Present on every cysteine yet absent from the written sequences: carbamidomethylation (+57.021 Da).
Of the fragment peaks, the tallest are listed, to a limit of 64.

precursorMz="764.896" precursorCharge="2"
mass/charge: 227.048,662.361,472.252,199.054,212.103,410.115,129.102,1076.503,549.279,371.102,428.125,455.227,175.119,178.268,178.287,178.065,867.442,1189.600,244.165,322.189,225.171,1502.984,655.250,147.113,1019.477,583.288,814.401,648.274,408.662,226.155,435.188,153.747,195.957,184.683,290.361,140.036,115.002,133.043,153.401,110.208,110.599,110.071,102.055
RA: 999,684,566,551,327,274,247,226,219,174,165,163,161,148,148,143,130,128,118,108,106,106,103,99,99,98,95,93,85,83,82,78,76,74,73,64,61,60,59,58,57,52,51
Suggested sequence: KPNLGNGADLPNYR
Confidence in the match: 99%
Also possible: none in contention
Modifications: none
Monoisotopic mass: 1527.7794 Da
Share of listed intensity explained: 25%
Protein match: Nuclear migration protein nudC (NUDC, Q9Y266)
Location: 160-173
Protein's organism: Homo sapiens
Observed mass: 1527.777 Da
Termini: one end was not made by the enzyme
Marked peaks: 175.119 y_1; 549.279 y_4; 662.361 y_5; 1019.477 y_9; 1076.503 y_10; 1189.600 y_11; 226.155 b_2; 867.442 b_9; 322.189 b_3-H2O

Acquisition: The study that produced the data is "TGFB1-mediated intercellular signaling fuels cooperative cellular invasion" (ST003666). Source species: Homo sapiens. Conditions of this sample: material: conditioned medium; strain: follower subpopulation. Protease: trypsin. The peptide ions were fragmented by HCD; the mass spectrometer was Thermo Orbitrap Fusion Lumos Tribrid.